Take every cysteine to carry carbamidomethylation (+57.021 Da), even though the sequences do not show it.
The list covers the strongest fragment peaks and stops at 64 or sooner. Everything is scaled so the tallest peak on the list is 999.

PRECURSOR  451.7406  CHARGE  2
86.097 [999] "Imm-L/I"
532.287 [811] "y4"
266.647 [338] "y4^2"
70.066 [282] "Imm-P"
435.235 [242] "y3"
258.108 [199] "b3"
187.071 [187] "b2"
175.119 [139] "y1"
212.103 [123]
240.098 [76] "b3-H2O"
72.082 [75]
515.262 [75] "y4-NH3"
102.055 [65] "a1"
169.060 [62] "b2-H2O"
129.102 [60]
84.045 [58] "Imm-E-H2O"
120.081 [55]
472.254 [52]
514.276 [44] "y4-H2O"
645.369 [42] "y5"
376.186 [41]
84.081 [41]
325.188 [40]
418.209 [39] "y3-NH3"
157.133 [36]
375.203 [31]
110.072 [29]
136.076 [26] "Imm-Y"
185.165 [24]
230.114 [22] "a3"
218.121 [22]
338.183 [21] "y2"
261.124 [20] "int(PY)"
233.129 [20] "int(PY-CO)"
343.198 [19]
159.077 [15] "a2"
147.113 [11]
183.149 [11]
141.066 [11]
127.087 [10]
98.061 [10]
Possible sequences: {"EGALPPYR": 0.99}
Modifications: none
Calculated monoisotopic mass: 901.4658 Da
Intensity explained: 84%
Bond coverage: 6 of 7
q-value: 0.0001
Protein match: General transcription factor 3C polypeptide 5 (GTF3C5, Q9Y5Q8)
Residues: 397-404
Neutral mass: 901.467 Da
Order not fixed by the main ion series: E1-G2

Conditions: The sample originates from Homo sapiens. Conditions of this sample: strain: HEK293T; material: cells; treatment: paclitaxel (mitotic arrest); time: mitosis; medium: DMEM with 10% fetal bovine serum; extract: anti-FLAG immunoprecipitation, in-gel digest. The protease used was trypsin. Fragmentation by HCD; spectra measured on Q Exactive HF.